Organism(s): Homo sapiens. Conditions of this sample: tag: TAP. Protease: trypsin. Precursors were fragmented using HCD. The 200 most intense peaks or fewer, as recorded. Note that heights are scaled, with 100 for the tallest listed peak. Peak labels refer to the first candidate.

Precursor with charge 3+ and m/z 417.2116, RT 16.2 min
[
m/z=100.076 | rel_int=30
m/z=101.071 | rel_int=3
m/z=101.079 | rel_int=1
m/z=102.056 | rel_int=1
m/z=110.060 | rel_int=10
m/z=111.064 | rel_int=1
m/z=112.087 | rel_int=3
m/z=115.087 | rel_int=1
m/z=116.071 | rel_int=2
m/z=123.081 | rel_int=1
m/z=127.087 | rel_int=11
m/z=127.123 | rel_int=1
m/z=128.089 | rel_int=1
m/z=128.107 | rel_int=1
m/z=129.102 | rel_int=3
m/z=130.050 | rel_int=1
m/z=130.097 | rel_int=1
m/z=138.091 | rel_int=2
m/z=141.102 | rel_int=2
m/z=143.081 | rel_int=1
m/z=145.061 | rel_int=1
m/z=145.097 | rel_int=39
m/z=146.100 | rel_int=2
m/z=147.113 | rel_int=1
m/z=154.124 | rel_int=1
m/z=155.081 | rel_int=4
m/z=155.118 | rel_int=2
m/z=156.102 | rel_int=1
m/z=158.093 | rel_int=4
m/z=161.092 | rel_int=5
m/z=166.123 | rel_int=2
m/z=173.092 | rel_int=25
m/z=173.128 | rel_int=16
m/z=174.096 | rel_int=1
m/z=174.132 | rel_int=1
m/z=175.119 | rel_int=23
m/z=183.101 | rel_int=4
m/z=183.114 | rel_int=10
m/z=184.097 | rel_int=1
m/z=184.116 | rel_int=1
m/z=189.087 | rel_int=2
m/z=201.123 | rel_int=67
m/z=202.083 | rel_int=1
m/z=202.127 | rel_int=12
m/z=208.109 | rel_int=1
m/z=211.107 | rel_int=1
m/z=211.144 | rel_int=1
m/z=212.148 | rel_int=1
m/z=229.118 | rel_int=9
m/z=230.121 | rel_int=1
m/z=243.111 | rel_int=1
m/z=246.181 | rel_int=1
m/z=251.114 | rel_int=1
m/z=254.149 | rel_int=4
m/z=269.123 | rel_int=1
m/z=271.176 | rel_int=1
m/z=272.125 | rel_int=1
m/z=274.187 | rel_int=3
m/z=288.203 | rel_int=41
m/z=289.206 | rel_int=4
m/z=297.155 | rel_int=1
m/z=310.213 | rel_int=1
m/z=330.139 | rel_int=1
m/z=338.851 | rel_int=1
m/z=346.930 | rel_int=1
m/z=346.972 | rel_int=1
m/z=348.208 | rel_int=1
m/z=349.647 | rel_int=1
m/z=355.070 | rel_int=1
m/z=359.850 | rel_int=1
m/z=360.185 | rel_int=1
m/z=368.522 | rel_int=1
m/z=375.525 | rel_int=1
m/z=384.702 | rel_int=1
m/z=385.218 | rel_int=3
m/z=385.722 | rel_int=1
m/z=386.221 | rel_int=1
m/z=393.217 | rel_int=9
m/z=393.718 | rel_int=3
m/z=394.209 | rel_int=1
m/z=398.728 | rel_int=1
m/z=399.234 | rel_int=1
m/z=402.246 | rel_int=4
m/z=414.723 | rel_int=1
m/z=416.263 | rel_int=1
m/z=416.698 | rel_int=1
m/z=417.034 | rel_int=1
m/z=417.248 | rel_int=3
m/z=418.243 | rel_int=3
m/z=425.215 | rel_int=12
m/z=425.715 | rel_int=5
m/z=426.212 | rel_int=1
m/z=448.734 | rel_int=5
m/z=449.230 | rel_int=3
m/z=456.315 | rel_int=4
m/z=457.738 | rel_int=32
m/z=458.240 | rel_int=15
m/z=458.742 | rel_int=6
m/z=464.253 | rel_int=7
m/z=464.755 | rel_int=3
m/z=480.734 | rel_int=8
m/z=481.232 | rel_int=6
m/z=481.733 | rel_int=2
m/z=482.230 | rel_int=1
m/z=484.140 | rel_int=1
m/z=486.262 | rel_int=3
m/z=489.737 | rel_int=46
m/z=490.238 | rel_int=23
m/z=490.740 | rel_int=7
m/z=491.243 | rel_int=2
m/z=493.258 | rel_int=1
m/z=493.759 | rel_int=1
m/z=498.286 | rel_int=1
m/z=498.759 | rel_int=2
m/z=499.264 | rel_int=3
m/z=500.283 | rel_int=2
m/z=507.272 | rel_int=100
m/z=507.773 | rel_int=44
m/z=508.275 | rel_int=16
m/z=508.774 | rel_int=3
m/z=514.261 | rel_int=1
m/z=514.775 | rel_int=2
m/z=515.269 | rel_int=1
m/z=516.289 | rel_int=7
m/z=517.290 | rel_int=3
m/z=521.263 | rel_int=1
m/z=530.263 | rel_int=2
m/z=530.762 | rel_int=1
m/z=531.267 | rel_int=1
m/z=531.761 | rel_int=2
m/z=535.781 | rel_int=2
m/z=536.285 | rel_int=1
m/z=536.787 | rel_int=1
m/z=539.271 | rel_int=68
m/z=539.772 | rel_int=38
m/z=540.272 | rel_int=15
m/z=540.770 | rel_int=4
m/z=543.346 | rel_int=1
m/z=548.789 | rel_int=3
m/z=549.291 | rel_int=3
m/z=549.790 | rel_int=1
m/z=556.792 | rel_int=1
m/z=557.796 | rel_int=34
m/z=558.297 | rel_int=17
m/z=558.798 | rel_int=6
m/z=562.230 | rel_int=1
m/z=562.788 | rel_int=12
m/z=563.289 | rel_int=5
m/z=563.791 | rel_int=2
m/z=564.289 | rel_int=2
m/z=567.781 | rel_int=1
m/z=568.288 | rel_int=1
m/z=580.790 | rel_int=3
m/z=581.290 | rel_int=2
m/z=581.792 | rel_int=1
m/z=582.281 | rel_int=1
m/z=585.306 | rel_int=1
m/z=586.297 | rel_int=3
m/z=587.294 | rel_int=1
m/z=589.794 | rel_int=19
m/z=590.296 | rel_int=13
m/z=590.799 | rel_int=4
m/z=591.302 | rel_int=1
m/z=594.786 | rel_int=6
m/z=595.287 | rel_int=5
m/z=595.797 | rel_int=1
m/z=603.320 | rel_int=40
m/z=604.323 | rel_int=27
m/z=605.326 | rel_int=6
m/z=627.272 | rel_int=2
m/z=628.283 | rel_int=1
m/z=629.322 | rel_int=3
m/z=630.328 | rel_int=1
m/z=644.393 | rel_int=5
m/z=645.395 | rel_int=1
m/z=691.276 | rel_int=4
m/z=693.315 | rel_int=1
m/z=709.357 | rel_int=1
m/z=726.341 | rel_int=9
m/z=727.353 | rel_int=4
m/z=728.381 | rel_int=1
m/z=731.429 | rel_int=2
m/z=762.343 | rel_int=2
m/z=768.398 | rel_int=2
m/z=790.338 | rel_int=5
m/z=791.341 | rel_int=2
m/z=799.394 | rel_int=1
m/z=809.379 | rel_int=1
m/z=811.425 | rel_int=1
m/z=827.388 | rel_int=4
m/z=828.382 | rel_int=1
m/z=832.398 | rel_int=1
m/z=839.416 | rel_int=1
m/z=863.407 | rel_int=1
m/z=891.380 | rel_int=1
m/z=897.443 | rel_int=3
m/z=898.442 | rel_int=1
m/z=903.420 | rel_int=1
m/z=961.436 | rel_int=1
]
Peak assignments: 175.119 [y1 +R], 288.203 [y2 +L], 425.215 [y6²⁺], 489.737 [y7²⁺ +E], 539.271 [y8²⁺ +V], 359.850 [y8³⁺], 589.794 [y9²⁺ +T], 173.092 [b2 +AT], 158.093 [y1-NH3], 271.176 [y2-NH3], 399.234 [y3-H2O], 500.283 [y4-CH4SO], 629.322 [y5-CH4SO], 832.398 [y6-NH3], 393.217 [y6-CH4SO²⁺], 961.436 [y7-NH3], 457.738 [y7-CH4SO²⁺], 480.734 [y7-H2O²⁺], 507.272 [y8-CH4SO²⁺], 530.263 [y8-H2O²⁺], 557.796 [y9-CH4SO²⁺], 580.790 [y9-H2O²⁺], 155.081 [b2-H2O], 254.149 [b3-H2O], 145.097 [a2], 385.218 [VER internal], 514.261 [VERE internal], 562.230 [EREM(+15.99) internal], 102.056 [immonium E], 112.087 [immonium R-NH3], 146.100 [a2 isotope], 174.096 [b2 isotope], 289.206 [y2 isotope], 360.185 [y8³⁺ isotope], 386.221 [VER internal isotope], 393.718 [y6-CH4SO²⁺ isotope], 425.715 [y6²⁺ isotope], 458.240 [y7-CH4SO²⁺ isotope], 458.742 [y7-CH4SO²⁺ 2nd isotope], 481.232 [y7-H2O²⁺ isotope], 481.733 [y7-H2O²⁺ 2nd isotope], 482.230 [y7-H2O²⁺ 3rd isotope], 490.238 [y7²⁺ isotope], 490.740 [y7²⁺ 2nd isotope], 491.243 [y7²⁺ 3rd isotope], 507.773 [y8-CH4SO²⁺ isotope], 508.275 [y8-CH4SO²⁺ 2nd isotope], 508.774 [y8-CH4SO²⁺ 3rd isotope], 530.762 [y8-H2O²⁺ isotope], 531.267 [y8-H2O²⁺ 2nd isotope], 539.772 [y8²⁺ isotope], 540.272 [y8²⁺ 2nd isotope], 540.770 [y8²⁺ 3rd isotope], 558.297 [y9-CH4SO²⁺ isotope], 558.798 [y9-CH4SO²⁺ 2nd isotope], 581.290 [y9-H2O²⁺ isotope], 581.792 [y9-H2O²⁺ 2nd isotope], 590.296 [y9²⁺ isotope], 590.799 [y9²⁺ 2nd isotope], 591.302 [y9²⁺ 3rd isotope], 630.328 [y5-CH4SO isotope]
Candidate peptides: {"ATVEREM(+15.99)ELR": "secure"}
Elemental formula: C50H88N16O19S | Precursor mass error: -0.2 ppm | Measured neutral mass: 1248.613 Da | Order not shown by the fragments: R5-E8